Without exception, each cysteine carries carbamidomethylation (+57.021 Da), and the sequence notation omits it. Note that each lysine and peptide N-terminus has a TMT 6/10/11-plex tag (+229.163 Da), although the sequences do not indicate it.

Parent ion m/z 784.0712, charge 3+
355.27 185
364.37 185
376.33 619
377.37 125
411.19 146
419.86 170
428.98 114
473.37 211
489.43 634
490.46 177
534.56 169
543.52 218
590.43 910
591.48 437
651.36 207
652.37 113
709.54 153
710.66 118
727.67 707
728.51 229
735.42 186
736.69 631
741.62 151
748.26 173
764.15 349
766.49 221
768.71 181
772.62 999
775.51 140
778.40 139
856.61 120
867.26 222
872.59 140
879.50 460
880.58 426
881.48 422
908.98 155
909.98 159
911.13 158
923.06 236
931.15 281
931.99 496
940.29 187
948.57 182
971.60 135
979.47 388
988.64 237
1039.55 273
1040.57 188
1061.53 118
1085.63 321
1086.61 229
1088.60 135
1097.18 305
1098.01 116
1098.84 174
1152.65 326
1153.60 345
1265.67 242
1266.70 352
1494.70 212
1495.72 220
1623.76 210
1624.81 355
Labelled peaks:
mz,ion
364.37,y4++
376.33,y1
377.37,y1 isotope
428.98,y5++
489.43,y2
490.46,y2 isotope
534.56,y7-H2O++
543.52,y7++
590.43,y3
591.48,y3 isotope
651.36,b3
652.37,b3 isotope
709.54,y4-H2O
727.67,y4
728.51,y4 isotope
736.69,y10++
748.26,b10++
778.40,prec-H2O+++
856.61,y5
879.50,b5
971.60,y6
979.47,y14++
1039.55,b6
1040.57,b6 isotope
1085.63,y7
1086.61,y7 isotope
1152.65,b7
1265.67,b8
1494.70,b10
1495.72,b10 isotope
1623.76,b11
Peptide call: YEEIDCLINDEHTIK
Estimated confidence: confident
Next best: none
Mods: only the fixed ones | Formula: C97[13C]8H166N22[15N]2O34S | Calculated mass: 2349.1928 Da | Share of listed intensity explained: 53% | From protein: D-glucuronyl C5-epimerase (GLCE, O94923) | Position in protein: 104-118 | Residues the ladder does not order: I4-D5

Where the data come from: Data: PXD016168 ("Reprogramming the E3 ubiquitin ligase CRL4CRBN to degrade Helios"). The sample material stems from Homo sapiens. Experimental condition: run type: fraction series; strain: Jurkat; material: cells; health: T-cell acute lymphoblastic leukemia cell line; time: 4 hours; tmt channels: vehicle (DMSO) x3, ALV1 1 µM, ALV2 1 µM; fraction: 15. Digestion protease: trypsin. The instrument in this experiment was Orbitrap Fusion Lumos; ions were fragmented by CID. Expect fragment mass errors of up to 0.5 m/z.